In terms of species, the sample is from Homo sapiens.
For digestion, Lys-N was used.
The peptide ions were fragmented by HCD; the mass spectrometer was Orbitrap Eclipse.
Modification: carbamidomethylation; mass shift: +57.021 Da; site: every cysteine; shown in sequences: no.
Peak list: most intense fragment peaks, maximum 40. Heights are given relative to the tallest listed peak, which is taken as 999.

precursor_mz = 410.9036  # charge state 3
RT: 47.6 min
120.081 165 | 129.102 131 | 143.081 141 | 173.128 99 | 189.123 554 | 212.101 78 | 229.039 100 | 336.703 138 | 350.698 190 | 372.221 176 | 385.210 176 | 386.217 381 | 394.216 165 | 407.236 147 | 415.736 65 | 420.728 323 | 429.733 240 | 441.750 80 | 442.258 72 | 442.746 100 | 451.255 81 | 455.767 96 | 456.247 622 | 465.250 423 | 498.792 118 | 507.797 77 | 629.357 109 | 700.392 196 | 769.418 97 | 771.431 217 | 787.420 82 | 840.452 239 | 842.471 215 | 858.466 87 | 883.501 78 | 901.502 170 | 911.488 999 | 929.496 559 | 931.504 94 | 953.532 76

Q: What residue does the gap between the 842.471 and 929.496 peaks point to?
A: The gap is 87.025, which matches serine (S), residue mass 87.032.

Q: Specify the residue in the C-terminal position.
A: That is glycine (G).

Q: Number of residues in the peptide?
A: 12 residues.

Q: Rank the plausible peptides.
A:
1. KRLCAAAASILG - 99%

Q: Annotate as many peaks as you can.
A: 189.123 [y2], 629.357 [b5], 700.392 [b6], 350.698 [b6(2+)], 771.431 [b7], 386.217 [b7(2+)], 842.471 [b8], 929.496 [b9], 465.250 [b9(2+)], 442.258 [y5-H2O], 911.488 [b9-H2O], 456.247 [b9-H2O(2+)], 901.502 [a9], 143.081 [internal AA]